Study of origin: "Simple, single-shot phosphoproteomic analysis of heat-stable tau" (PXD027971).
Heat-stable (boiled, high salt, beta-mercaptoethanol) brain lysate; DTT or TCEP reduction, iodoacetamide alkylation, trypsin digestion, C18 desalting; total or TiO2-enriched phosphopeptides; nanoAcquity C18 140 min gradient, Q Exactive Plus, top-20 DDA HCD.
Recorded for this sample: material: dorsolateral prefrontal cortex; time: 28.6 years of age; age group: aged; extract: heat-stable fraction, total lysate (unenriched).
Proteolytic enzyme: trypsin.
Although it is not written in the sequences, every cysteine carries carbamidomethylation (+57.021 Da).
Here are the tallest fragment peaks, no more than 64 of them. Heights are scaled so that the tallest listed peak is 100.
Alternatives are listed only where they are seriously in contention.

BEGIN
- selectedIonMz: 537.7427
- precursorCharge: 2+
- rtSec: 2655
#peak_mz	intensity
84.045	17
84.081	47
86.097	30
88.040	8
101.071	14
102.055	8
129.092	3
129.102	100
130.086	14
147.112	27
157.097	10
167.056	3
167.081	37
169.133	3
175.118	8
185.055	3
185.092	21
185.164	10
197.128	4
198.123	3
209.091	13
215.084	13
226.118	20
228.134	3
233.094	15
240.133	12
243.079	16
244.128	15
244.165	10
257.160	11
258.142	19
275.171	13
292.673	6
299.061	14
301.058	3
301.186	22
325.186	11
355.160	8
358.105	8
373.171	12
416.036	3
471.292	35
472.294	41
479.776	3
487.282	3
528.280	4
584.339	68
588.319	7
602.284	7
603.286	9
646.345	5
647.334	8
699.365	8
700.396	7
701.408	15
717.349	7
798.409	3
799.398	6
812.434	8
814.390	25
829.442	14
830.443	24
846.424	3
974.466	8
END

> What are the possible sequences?
EMDDPSVGPK
Certainty: 0.99
Competing matches: nothing close

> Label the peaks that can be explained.
y1	147.112
y2	244.165
y3	301.186
y5	487.282
y6	584.339
y6^2+	292.673
y7	699.365
y8	814.390
y1-18	129.102
y1-17	130.086
b2-18	243.079
b3-18	358.105
a1	102.055
a2	233.094
internal SVG-18	226.118
internal SVG	244.128
Imm-E-18	84.045
Imm-K-17	84.081
Imm-D	88.040

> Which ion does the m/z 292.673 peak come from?
The peak at m/z 292.673 is the ion y6^2+, which here means the last 6 residues (PSVGPK), charge 2+.

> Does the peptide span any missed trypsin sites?
Count: 0.

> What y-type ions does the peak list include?
y1, y2, y3, y5, y6, y7 and y8.